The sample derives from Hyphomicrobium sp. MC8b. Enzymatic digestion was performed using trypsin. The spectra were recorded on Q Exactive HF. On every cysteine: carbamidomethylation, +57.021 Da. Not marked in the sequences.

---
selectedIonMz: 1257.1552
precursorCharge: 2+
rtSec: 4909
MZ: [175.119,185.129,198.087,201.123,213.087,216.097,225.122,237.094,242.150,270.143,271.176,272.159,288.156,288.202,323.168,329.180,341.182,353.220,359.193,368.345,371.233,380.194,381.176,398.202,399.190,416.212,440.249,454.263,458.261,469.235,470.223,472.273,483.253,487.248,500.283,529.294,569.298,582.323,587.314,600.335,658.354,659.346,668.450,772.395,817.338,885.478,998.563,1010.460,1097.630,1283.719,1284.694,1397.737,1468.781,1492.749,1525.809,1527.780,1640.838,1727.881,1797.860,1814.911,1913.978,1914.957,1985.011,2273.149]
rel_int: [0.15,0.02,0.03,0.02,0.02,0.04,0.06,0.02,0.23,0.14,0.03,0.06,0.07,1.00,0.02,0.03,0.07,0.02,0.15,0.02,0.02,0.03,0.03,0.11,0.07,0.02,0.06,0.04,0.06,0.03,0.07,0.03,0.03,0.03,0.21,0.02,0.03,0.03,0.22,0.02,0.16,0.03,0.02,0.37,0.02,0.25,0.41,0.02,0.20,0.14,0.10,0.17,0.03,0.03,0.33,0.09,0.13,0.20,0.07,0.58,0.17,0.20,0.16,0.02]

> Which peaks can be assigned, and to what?
* 175.119 = y1
* 185.129 = int LA
* 198.087 = int QS-18
* 201.123 = int SL
* 213.087 = int PD
* 216.097 = int QS
* 225.122 = b2-17
* 242.150 = b2
* 270.143 = int SSL-18
* 271.176 = y2-17
* 272.159 = int SLA
* 288.156 = int SSL
* 288.202 = y2
* 329.180 = b3
* 359.193 = int SSLA
* 398.202 = b4-18
* 399.190 = b4-17
* 416.212 = b4
* 483.253 = y4-17
* 500.283 = y4
* 529.294 = b5
* 569.298 = y5-18
* 582.323 = b6-18
* 587.314 = y5
* 600.335 = b6
* 658.354 = y6
* 772.395 = y7
* 885.478 = y8
* 998.563 = y9
* 1097.630 = y10
* 1283.719 = y11
* 1727.881 = y16
* 1797.860 = y17-17
* 1814.911 = y17
* 1913.978 = y18
* 1985.011 = y19

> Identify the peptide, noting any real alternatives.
{"LQSSLAVSADGSNWVLLNASPDIR": "99%"}

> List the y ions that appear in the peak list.
y1, y2, y4, y5, y6, y7, y8, y9, y10, y11, y16, y17, y18 and y19.

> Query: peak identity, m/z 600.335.
Peak m/z 600.335 -> b6: the first 6 residues (LQSSLA), charge 1+.